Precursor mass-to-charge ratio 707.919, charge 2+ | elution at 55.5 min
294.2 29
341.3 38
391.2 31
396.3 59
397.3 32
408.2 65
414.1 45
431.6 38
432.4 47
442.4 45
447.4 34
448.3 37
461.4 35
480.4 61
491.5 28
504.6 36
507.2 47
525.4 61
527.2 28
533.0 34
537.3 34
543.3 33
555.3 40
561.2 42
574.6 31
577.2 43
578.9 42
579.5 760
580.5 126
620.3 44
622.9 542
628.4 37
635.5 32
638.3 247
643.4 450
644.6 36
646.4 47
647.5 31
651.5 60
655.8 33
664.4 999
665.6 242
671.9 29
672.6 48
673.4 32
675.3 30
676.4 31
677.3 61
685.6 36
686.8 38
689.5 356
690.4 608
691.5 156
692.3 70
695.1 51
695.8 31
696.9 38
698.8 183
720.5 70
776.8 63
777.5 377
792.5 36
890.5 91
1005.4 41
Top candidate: VAPSAVLGPNVSIGK(+6.02)
Estimated probability: 45%
Competing matches: other (prob. 55%)
Observed mass: 1413.823 Da
Fragment assignments:
294.2 29 none
341.3 38 none
391.2 31 none
396.3 59 none
397.3 32 none
408.2 65 b5-H2O
414.1 45 none
431.6 38 none
432.4 47 none
442.4 45 none
447.4 34 none
448.3 37 none
461.4 35 none
480.4 61 none
491.5 28 none
504.6 36 none
507.2 47 b6-H2O
525.4 61 b6
527.2 28 none
533.0 34 none
537.3 34 none
543.3 33 none
555.3 40 none
561.2 42 none
574.6 31 none
577.2 43 none
578.9 42 none
579.5 760 none
580.5 126 none
620.3 44 b7-H2O
622.9 542 y13++
628.4 37 none
635.5 32 none
638.3 247 b7
643.4 450 none
644.6 36 none
646.4 47 none
647.5 31 none
651.5 60 none
655.8 33 none
664.4 999 none
665.6 242 none
671.9 29 none
672.6 48 none
673.4 32 none
675.3 30 none
676.4 31 none
677.3 61 b8-H2O
685.6 36 none
686.8 38 none
689.5 356 none
690.4 608 none
691.5 156 none
692.3 70 none
695.1 51 none
695.8 31 none
696.9 38 none
698.8 183 prec-H2O++
720.5 70 y7
776.8 63 none
777.5 377 y8
792.5 36 b9
890.5 91 y9
1005.4 41 b11

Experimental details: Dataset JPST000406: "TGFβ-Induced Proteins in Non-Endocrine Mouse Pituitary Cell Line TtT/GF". This sample is of Mus musculus origin. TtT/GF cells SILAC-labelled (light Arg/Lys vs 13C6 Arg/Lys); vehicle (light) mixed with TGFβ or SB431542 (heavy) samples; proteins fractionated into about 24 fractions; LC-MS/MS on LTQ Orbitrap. The sample: strain: TtT/GF; material: cultured cells; silac mix: vehicle (light) and TGFβ (heavy); fraction: fraction 22. The peptides result from digestion with trypsin. The instrument in this experiment was LTQ Orbitrap. MS2 resolution: low (0.5 m/z tolerance).